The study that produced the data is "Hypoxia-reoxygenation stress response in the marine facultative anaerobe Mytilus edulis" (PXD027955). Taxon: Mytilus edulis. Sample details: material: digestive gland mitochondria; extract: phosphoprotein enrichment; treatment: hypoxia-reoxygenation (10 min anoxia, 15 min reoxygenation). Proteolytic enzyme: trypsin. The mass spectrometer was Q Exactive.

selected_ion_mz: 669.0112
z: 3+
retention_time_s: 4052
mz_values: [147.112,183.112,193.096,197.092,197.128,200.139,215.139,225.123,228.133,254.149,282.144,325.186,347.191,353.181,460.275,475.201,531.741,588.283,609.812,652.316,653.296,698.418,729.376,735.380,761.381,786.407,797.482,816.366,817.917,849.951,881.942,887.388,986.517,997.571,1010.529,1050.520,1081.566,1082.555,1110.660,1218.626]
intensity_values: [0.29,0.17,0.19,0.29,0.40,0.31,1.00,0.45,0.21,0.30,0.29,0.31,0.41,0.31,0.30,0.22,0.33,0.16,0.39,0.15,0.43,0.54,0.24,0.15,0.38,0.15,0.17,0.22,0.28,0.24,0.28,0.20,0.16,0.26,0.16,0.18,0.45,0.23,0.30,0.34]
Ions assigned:
147.112  y_1
215.139  a_2
225.123  b_2-H2O
282.144  b_3-H2O
347.191  y_3
353.181  b_4-H2O
460.275  y_4
609.812  y_11++
729.376  y_14-CH4SO++
761.381  y_14++
817.917  y_15++
849.951  y_17-CH4SO++
881.942  y_17++
1010.529  y_9
1081.566  y_10
1218.626  y_11
Proposed sequence: ELGALGM(ox)VHAENGHLIAEK
Estimated confidence: near certain
Modifications: oxidation on M7 | Calculated mass: 2004.0099 Da | Precursor mass error: +1.0 ppm | Share of listed intensity explained: 49% | Backbone bonds with an ion: 9 of 18